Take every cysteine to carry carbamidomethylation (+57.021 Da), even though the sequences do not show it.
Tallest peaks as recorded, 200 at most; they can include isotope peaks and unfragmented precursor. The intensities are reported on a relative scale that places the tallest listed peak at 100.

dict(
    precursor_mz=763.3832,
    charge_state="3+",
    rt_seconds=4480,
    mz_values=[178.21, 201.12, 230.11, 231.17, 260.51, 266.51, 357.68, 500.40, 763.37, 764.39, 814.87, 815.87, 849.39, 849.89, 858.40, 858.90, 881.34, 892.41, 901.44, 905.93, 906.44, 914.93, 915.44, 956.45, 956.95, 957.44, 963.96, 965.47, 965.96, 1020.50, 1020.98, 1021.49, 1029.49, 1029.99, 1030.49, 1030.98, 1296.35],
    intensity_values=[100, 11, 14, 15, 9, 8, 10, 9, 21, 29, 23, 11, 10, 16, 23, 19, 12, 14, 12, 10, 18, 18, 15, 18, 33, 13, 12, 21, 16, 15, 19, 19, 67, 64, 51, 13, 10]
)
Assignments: 231.17 y2 +IV, 881.34 b7, 814.87 b13++, 858.40 b14++ +S, 914.93 b15++ +L, 965.47 b16++ +T, 1029.49 b17++ +Q, 849.39 b14-H2O++, 849.89 b14-NH3++, 905.93 b15-H2O++, 956.45 b16-H2O++, 956.95 b16-NH3++, 1020.50 b17-H2O++, 1020.98 b17-NH3++, 201.12 internal IS, 230.11 internal TQ, 858.90 b14++ M+1, 906.44 b15-H2O++ M+1, 965.96 b16++ M+1, 1029.99 b17++ M+1, 1030.49 b17++ M+2
Likeliest peptide: TMDRFDDHK[GG]GPTISLTQIV
P(correct): 90%
Alternative assignments: nothing close
Modified residues: a diglycine remnant of ubiquitin on K9; Molecular formula: C98H158N28O33S; Precursor error: +0.5 ppm; Backbone bonds with an ion: 6 of 18; Source protein: V-type proton ATPase subunit S1 (ATP6AP1, Q15904); Position in protein: 452-470; Precursor neutral mass: 2287.128 Da; Order taken from the database: T1-D7, H8-I13, I18-V19

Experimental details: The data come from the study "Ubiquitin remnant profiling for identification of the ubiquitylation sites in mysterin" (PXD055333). The sample was obtained from Homo sapiens. Experimental condition: strain: HEK293T; material: cells; genotype: mysterin wild type overexpression; extract: K-ε-GG ubiquitin remnant peptide enrichment. The sample was digested using trypsin. Mass spectrometer Orbitrap Fusion Lumos, fragmentation HCD.